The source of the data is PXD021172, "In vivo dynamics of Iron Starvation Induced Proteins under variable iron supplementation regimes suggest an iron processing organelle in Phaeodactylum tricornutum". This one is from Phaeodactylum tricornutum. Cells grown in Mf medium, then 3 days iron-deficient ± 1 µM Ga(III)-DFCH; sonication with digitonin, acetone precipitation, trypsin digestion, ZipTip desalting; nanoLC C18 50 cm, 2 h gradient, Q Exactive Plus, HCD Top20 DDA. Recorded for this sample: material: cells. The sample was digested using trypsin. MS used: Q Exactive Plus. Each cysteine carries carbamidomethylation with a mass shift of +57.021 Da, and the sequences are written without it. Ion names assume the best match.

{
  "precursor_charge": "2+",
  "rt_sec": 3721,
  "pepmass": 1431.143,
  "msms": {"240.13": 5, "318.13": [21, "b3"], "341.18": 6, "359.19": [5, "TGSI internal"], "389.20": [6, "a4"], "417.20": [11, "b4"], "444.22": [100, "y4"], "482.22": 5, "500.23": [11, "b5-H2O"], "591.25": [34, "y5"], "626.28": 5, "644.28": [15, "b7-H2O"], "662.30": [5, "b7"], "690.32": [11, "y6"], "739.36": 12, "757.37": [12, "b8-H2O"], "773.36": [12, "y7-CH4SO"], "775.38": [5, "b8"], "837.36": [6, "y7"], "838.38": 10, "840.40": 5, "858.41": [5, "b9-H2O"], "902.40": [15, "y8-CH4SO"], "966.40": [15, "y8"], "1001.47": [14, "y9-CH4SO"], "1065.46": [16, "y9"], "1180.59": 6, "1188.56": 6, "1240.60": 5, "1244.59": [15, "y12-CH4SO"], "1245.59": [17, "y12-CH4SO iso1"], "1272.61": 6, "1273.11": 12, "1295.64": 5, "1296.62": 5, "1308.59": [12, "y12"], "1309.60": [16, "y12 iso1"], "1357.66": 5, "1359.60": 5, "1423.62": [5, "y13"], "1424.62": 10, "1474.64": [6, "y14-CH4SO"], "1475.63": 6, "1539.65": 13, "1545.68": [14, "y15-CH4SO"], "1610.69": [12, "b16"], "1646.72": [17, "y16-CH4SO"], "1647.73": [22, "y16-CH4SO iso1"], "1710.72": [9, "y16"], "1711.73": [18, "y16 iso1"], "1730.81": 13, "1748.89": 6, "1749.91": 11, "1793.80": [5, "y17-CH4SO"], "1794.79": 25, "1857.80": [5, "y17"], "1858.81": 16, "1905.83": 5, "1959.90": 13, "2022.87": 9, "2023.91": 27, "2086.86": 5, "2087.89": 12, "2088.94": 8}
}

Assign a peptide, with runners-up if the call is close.
TTDVTGSITQFTADDGSVVEM(ox)VM(ox)PGDR
Chance of being right: 0.99